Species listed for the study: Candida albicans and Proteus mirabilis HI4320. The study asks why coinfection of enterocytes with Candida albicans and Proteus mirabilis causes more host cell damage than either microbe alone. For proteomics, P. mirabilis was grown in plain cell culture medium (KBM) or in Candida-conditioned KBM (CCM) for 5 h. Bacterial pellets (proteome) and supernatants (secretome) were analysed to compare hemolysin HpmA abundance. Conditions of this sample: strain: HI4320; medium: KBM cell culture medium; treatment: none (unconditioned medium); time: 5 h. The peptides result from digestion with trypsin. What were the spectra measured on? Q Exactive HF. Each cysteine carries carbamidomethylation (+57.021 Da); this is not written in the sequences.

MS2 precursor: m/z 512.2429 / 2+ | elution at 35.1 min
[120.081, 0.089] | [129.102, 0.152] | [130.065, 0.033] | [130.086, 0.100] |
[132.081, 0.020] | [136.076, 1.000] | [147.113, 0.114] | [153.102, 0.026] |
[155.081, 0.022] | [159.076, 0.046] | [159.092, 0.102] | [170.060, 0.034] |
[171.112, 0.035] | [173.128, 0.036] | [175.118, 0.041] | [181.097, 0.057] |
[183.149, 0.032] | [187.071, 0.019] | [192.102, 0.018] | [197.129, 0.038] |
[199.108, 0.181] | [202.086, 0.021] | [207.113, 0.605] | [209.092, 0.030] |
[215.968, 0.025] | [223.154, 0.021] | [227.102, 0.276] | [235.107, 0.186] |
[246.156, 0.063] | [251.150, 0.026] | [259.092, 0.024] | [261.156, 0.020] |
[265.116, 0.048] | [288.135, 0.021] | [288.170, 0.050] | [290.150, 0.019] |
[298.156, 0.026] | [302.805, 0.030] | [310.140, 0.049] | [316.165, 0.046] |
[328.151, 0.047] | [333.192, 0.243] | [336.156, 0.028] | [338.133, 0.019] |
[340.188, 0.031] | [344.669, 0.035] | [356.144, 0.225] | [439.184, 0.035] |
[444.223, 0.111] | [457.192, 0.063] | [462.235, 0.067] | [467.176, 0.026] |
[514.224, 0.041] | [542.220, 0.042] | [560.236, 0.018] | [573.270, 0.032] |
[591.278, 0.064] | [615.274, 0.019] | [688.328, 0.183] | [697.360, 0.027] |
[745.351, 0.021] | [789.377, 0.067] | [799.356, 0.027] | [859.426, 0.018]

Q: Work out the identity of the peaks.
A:
y1 +K	147.113
y2 +W	333.192
y3 +E	462.235
y4 +E	591.278
y5 +P	688.328
y5++	344.669
y6 +T	789.377
b2 +AY	235.107
b3 +T	336.156
y1-H2O	129.102
y1-NH3	130.086
y2-NH3	316.165
y3-H2O	444.223
y4-H2O	573.270
a2	207.113
internal TP-CO	171.112
internal TP-H2O	181.097
internal TP	199.108
internal PE-H2O	209.092
internal PE	227.102
internal EE	259.092
internal YT	265.116
internal TPE-H2O	310.140
internal TPE	328.151
internal PEE-H2O	338.133
internal PEE	356.144
internal TPEE	457.192
internal PEEW	542.220
immonium Y	136.076
immonium W	159.092

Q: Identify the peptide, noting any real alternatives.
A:
  AYTPEEWK [firm, 99%]

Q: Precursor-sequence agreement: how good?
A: Calculation gives m/z 512.2427, hence an error of +0.3 ppm.

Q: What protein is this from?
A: Morphoprotein (PMI3660, B4EXL0, Proteus mirabilis), residues 69 to 76.